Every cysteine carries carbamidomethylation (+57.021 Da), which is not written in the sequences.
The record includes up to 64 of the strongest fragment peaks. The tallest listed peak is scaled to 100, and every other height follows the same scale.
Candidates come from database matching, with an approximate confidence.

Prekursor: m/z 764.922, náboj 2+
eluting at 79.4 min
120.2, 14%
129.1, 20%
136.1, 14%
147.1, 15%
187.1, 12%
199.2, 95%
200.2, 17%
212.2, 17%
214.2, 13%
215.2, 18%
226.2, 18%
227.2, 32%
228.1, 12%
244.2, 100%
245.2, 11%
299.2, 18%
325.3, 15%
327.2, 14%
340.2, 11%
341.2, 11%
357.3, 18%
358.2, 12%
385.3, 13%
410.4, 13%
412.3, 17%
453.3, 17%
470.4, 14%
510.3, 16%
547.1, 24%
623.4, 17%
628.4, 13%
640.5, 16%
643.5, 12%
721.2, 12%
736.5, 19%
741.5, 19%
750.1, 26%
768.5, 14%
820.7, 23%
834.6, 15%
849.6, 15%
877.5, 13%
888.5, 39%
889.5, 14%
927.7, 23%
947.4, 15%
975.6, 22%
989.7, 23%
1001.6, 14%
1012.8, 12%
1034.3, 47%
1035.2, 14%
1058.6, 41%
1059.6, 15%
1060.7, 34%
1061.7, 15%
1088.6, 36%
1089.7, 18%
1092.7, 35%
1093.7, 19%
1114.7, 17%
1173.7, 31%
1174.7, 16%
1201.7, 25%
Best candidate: ELDLGIFIQDLPR
P(correct): 0.90
Runners-up: nothing close
Modifications: none | Share of listed intensity explained: 19% | Backbone bonds with an ion: 6 of 12 | Protein match: MATH domain-containing protein (A0A913WYI4) | Species: Exaiptasia diaphana | Residues the ladder does not order: E1-L4, Q9-D10, L11-R13
Labelled peaks: 120.2 immonium F | 215.2 a2 | 340.2 b3-H2O | 385.3 y3 | 453.3 b4-H2O | 510.3 b5-H2O | 623.4 b6-H2O | 628.4 y5 | 741.5 y6 | 888.5 y7 | 889.5 y7 M+1 | 1001.6 y8 | 1058.6 y9 | 1059.6 y9 M+1

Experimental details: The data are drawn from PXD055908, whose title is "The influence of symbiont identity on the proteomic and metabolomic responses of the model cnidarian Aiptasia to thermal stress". The sample was prepared from Exaiptasia diaphana. Sample conditions: material: host tissue fraction (symbionts removed). Digestion enzyme: trypsin. Instrument: Orbitrap Fusion Lumos, HCD. The fragment scans are low resolution (about ±0.5 m/z).